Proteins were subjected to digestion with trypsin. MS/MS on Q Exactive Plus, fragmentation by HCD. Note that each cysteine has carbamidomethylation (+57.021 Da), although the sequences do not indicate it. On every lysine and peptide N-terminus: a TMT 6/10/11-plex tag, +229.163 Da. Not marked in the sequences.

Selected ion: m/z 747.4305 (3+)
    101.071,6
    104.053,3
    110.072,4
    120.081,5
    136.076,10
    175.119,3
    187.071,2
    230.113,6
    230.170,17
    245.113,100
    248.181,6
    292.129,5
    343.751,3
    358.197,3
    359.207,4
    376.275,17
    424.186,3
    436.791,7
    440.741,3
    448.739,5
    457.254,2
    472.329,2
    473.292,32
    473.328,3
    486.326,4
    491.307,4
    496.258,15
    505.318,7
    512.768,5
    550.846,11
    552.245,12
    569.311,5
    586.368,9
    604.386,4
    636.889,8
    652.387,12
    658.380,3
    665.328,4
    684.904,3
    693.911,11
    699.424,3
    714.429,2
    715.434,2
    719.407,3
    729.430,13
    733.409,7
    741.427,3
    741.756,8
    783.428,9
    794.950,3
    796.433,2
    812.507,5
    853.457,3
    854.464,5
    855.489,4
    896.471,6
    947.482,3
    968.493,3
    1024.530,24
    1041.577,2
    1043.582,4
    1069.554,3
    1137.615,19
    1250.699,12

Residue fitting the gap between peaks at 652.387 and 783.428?
The gap equals 131.041 and corresponds to methionine (M), which has a residue mass of 131.040.

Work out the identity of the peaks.
mz,ion
376.275,y1 +K
505.318,y2 +E
652.387,y3 +F
783.428,y4 +M
854.464,y5 +A
1069.554,y7 +TN
343.751,b2²⁺ +KV
436.791,b3²⁺ +W
486.326,b4²⁺ +V
550.846,b5²⁺ +E
586.368,b6²⁺ +A
636.889,b7²⁺ +T
693.911,b8²⁺ +N
729.430,b9²⁺ +A
794.950,b10²⁺ +M
684.904,b8-H2O²⁺
741.427,precursor-H2O³⁺
741.756,precursor-NH3³⁺
104.053,immonium M
120.081,immonium F
230.170,cleaved tag

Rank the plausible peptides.
KVWVEATNAMFEK, probability 0.99

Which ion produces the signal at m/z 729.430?
m/z 729.430 = b9²⁺; the first 9 residues (KVWVEATNA), charge 2+.

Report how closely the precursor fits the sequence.
Theoretical m/z = 747.4287, thus error = +2.4 ppm.